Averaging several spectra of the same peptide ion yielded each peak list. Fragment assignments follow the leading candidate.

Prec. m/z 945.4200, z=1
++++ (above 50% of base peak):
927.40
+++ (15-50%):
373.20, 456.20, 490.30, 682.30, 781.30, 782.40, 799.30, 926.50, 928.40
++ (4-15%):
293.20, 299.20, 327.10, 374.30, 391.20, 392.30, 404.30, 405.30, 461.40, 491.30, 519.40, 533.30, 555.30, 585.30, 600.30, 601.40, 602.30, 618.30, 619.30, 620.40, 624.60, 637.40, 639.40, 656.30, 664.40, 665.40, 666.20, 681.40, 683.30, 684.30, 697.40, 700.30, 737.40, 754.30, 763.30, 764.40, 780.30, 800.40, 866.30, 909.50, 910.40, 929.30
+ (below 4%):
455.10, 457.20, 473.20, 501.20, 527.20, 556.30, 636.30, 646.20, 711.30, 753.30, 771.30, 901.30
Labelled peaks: 490.30 [y4], 619.30 [y5 +E], 327.10 [b2 +YY], 456.20 [b3 +E], 555.30 [b4 +V], 684.30 [b5 +E], 799.30 [b6 +D], 373.20 [y3-H2O], 781.30 [b6-H2O], 299.20 [a2], 927.40 [precursor-H2O], 374.30 [y3-H2O 13C], 457.20 [b3 13C], 491.30 [y4 13C], 556.30 [b4 13C], 620.40 [y5 13C], 800.40 [b6 13C]
Best match: YYEVEDK
Reliability: secure, 99%
Modifications: none
Chemical formula: C43H60N8O16
Explained intensity: 45%
Protein match: Apolipoprotein B (APOB, P11682)

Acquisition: The sample analysed here came from Gallus gallus. Fragmentation mode: CID. Fragment masses are of low resolution, good to about 0.5 m/z.